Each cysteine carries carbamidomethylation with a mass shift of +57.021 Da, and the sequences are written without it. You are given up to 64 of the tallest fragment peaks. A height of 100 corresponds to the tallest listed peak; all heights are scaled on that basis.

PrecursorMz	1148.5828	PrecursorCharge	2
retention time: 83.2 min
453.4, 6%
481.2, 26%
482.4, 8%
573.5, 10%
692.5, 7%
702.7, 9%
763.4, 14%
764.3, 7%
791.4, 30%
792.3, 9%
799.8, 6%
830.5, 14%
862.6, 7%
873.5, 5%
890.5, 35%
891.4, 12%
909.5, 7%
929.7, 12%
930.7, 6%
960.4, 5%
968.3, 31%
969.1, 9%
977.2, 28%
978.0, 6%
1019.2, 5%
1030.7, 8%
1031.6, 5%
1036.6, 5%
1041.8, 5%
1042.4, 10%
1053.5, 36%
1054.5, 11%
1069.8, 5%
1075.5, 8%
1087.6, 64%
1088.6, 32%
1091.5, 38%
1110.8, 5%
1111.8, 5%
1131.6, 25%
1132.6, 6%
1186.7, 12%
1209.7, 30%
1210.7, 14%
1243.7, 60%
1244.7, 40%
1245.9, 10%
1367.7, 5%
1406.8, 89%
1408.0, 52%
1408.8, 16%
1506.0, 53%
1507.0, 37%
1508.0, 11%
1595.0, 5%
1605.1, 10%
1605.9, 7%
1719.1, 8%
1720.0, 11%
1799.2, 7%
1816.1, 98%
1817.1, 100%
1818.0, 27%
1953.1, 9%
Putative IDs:
* DVEHPNVVYGVGTVQEEVGLR, secure
Mods: none | Theoretical neutral mass: 2295.1495 Da | Matched intensity: 80% | Protein's organism: Thermaerobacillus caldiproteolyticus | Stretches of unproven order: E17-R21
Annotated peaks: 453.4 is a4+, 481.2 is b4+, 482.4 is b4+ isotope, 573.5 is y5+, 692.5 is b6+, 763.4 is a7+, 791.4 is b7+, 792.3 is b7+ isotope, 830.5 is y7+, 873.5 is b8-NH3+, 890.5 is b8+, 891.4 is b8+ isotope, 929.7 is y8+, 930.7 is y8+ isotope, 977.2 is y18++, 1030.7 is y9+, 1031.6 is y9+ isotope, 1036.6 is b9-NH3+, 1041.8 is y19++, 1053.5 is b9+, 1054.5 is b9+ isotope, 1087.6 is y10+, 1088.6 is y10+ isotope, 1091.5 is y20++, 1186.7 is y11+, 1209.7 is b11+, 1210.7 is b11+ isotope, 1243.7 is y12+, 1244.7 is y12+ isotope, 1367.7 is b13+, 1406.8 is y13+, 1408.0 is y13+ isotope, 1506.0 is y14+, 1507.0 is y14+ isotope, 1595.0 is b15+, 1719.1 is y16+, 1816.1 is y17+, 1817.1 is y17+ isotope, 1953.1 is y18+

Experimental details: Sample organism: Thermaerobacillus caldiproteolyticus. Experimental condition: strain: 1A02591; material: culture supernatant (secretome); medium: casein medium (0.3% casein, 0.2% yeast extract, artificial seawater, pH 7.5); time: 12 h growth at 55°C; extract: TCA/acetone precipitated proteins, trypsin digest; genome: JAEILW000000000. Cleavage enzyme: trypsin. Mass spectrometer: LTQ Orbitrap Elite. Fragmentation method: CID. Fragments were measured at unit resolution, so match them within 0.5 m/z.